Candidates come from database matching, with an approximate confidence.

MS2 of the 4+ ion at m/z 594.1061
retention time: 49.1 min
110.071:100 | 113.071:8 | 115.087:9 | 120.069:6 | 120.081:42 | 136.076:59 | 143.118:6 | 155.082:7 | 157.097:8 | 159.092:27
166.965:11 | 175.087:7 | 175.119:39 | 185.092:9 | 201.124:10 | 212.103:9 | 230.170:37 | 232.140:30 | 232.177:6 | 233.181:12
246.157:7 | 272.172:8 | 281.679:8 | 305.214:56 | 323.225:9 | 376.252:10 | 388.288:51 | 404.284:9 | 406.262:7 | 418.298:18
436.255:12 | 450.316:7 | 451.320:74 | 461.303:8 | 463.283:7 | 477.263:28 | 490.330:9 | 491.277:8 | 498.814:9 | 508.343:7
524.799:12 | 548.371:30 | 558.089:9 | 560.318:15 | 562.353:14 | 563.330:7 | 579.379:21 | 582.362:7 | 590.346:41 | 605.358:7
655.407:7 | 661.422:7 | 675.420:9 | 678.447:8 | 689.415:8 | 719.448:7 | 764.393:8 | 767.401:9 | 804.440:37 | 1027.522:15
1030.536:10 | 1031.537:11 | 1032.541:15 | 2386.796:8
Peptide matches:
1. [+304.2071]-GDIVDIK[+304.2071]GMGTVQK[+304.2071] | 99%
Formula: C86[13C]21H184N20[15N]6O30S | Calculated monoisotopic mass: 2372.3919 Da | Error: +1.4 ppm | Cleavages seen: 8 of 13 | From protein: Large ribosomal subunit protein eL21 (RPL21, P46778) | Protein positions: 37-50 | Organism: Homo sapiens | Stretches of unproven order: G1-D2, I6-K7, G8-T11
What each peak is:
110.071:100 = ? | 113.071:8 = ? | 115.087:9 = ? | 120.069:6 = ? | 120.081:42 = ? | 136.076:59 = ? | 143.118:6 = ? | 155.082:7 = ? | 157.097:8 = ? | 159.092:27 = ?
166.965:11 = ? | 175.087:7 = ? | 175.119:39 = ? | 185.092:9 = ? | 201.124:10 = ? | 212.103:9 = ? | 230.170:37 = ? | 232.140:30 = ? | 232.177:6 = ? | 233.181:12 = ?
246.157:7 = ? | 272.172:8 = ? | 281.679:8 = y2-NH3^2 | 305.214:56 = cleaved tag | 323.225:9 = ? | 376.252:10 = ? | 388.288:51 = ? | 404.284:9 = ? | 406.262:7 = ? | 418.298:18 = ?
436.255:12 = ? | 450.316:7 = ? | 451.320:74 = y1 | 461.303:8 = ? | 463.283:7 = ? | 477.263:28 = b2 | 490.330:9 = ? | 491.277:8 = ? | 498.814:9 = ? | 508.343:7 = ?
524.799:12 = ? | 548.371:30 = ? | 558.089:9 = ? | 560.318:15 = ? | 562.353:14 = a3 | 563.330:7 = ? | 579.379:21 = y2 | 582.362:7 = ? | 590.346:41 = b3 | 605.358:7 = ?
655.407:7 = ? | 661.422:7 = y3-NH3 | 675.420:9 = b7^2 | 678.447:8 = y3 | 689.415:8 = b4 | 719.448:7 = ? | 764.393:8 = ? | 767.401:9 = ? | 804.440:37 = b5 | 1027.522:15 = ?
1030.536:10 = ? | 1031.537:11 = ? | 1032.541:15 = ? | 2386.796:8 = ?

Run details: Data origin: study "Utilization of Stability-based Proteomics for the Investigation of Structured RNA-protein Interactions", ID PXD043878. Sample from Homo sapiens. Conditions of this sample: strain: LNCaP; material: nuclear lysate. Protein digestion was performed with trypsin. Peptides were fragmented with HCD and the spectra were recorded on Orbitrap Exploris 480.